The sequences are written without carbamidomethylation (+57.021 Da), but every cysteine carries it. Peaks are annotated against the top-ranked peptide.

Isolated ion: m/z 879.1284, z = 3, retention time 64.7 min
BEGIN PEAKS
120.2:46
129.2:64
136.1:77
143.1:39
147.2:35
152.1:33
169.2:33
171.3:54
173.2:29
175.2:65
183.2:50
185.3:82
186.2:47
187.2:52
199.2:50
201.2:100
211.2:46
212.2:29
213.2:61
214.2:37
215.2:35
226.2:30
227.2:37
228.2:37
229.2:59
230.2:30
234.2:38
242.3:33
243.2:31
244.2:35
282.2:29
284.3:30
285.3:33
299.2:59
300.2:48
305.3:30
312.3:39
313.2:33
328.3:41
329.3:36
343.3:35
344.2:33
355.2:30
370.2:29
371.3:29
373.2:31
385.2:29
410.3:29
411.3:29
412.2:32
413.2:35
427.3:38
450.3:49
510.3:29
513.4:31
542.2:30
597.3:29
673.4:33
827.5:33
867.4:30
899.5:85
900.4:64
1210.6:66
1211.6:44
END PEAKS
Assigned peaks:
y1 +R: 175.2
y5: 673.4
y7 +PE: 899.5
y10 +PLT: 1210.6
b2 +LV: 213.2
y3-H2O: 413.2
a2: 185.3
Plausible peptides: {"LVIDDIDNQALITPLTPEQNQQR selected as M+1": "low, 55%", "LVIDDIDN[+0.9840]QALITPLTPEQNQQR": "very low, 10%", "LVIDDIDNQ[+0.9840]ALITPLTPEQNQQR": "very low, 5%", "none of these": "very low, 30%"}
Neutral mass: 2634.363 Da (M+1 peak)

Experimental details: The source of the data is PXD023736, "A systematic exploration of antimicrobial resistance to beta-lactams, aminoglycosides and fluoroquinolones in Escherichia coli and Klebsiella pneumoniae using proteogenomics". The biological material was derived from Escherichia coli. Recorded for this sample: material: cell pellet; medium: Mueller-Hinton II broth; time: overnight culture. The digestion used trypsin. Fragmentation by HCD; spectra measured on Orbitrap Fusion Lumos. Expect fragment mass errors of up to 0.5 m/z.